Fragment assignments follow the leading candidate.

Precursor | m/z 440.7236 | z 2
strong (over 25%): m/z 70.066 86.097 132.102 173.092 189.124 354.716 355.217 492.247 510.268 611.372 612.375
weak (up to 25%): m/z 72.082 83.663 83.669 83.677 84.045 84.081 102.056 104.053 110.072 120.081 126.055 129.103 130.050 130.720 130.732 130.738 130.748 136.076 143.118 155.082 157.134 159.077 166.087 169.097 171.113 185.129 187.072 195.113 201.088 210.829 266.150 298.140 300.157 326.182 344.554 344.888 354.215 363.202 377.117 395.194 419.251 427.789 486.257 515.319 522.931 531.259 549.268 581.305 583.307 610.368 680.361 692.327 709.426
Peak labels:
ion	m/z
y1 +L	132.102
y2 +G	189.124
y5 +PAE	486.257
y6 +P	583.307
y7 +P	680.361
b2 +AE	201.088
b3 +P	298.140
b4 +P	395.194
b5 +P	492.247
b7 +AE	692.327
y2-H2O	171.113
y3-H2O	300.157
a2	173.092
internal PPA	266.150
internal PPPA	363.202
internal PPPAEG	549.268
Imm-P	70.066
Imm-E-H2O	84.045
Imm-L/I	86.097
Imm-E	102.056
Candidates:
#1 AEPPPAEGL: 0.99
Modified residues: none; Mass error: -1.3 ppm; Matched intensity: 42%; Cleavages seen: 6 of 8; From protein: Eukaryotic translation initiation factor 3 subunit B (EIF3B, P55884); Location: 26-34; Precursor neutral mass: 879.433 Da; Order not fixed by the main ion series: A1-E2, A6-E7

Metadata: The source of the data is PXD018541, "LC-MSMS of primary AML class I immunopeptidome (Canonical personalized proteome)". Organism of origin: Homo sapiens. Sample conditions: material: xenograft tumor from NSG mouse; clinical group: acute myeloid leukemia; extract: MHC class I peptides. Enzyme: none (no digestion step). The mass spectrometer was Q Exactive HF.